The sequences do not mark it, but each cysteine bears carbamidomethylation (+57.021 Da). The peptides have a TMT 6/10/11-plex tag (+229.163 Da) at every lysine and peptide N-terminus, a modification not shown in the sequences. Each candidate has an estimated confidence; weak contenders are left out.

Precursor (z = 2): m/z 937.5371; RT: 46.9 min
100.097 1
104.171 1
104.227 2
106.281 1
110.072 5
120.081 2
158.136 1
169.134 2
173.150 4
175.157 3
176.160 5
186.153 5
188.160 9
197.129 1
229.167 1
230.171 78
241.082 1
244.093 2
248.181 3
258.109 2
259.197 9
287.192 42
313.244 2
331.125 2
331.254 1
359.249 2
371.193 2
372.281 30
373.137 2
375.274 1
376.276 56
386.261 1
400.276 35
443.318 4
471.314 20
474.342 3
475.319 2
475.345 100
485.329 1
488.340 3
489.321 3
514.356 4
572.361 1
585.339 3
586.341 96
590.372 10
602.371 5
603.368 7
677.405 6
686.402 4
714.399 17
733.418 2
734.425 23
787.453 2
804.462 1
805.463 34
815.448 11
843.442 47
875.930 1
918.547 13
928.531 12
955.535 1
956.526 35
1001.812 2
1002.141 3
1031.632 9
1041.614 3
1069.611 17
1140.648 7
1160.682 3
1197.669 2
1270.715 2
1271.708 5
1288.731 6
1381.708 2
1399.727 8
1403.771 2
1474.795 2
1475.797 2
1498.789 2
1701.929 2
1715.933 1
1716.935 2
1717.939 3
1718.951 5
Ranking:
* GIADQELIAGSDVK, almost certain
PTMs: only the fixed ones; Chemical formula: C76[13C]8H142N18[15N]2O27; Monoisotopic mass: 1873.0562 Da; Matched intensity: 87%; Bonds covered: 13 of 13; From protein: Xin actin-binding repeat-containing protein 2 (Xirp2, Q4U4S6)
Assigned peaks: 230.17 -> whole tag, 244.09 -> int DQ, 258.11 -> int QE, 259.20 -> a(1), 287.19 -> b(1), 331.13 -> int AGSD, 359.25 -> y(1)-NH3, 371.19 -> int QEL, 372.28 -> a(2), 373.14 -> int DQE, 376.28 -> y(1), 400.28 -> b(2), 443.32 -> a(3), 471.31 -> b(3), 475.35 -> y(2), 572.36 -> y(3)-H2O, 586.34 -> b(4), 590.37 -> y(3), 677.41 -> y(4), 686.40 -> a(5), 714.40 -> b(5), 734.43 -> y(5), 787.45 -> y(6)-H2O, 805.46 -> y(6), 815.45 -> a(6), 843.44 -> b(6), 918.55 -> y(7), 928.53 -> prec-H2O^2+, 956.53 -> b(7), 1031.63 -> y(8), 1041.61 -> a(8), 1069.61 -> b(8), 1140.65 -> b(9), 1160.68 -> y(9), 1197.67 -> b(10), 1270.72 -> y(10)-H2O, 1271.71 -> y(10)-NH3, 1288.73 -> y(10), 1381.71 -> b(12)-H2O, 1399.73 -> b(12), 1403.77 -> y(11), 1474.80 -> y(12), 1475.80 -> y(12) 13C, 1498.79 -> b(13)

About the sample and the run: The biological source of the sample is Mus musculus. The sample: strain: C57BL/6 background; material: tibialis anterior muscle; health: mixed: healthy and Duchenne muscular dystrophy models; multiplexed genotypes: wild type, mdx, mdx52 (3 mice each); fraction: IEF fraction 18. Protease for the digest: trypsin. The mass spectrometer used was Q Exactive, with HCD as the fragmentation method.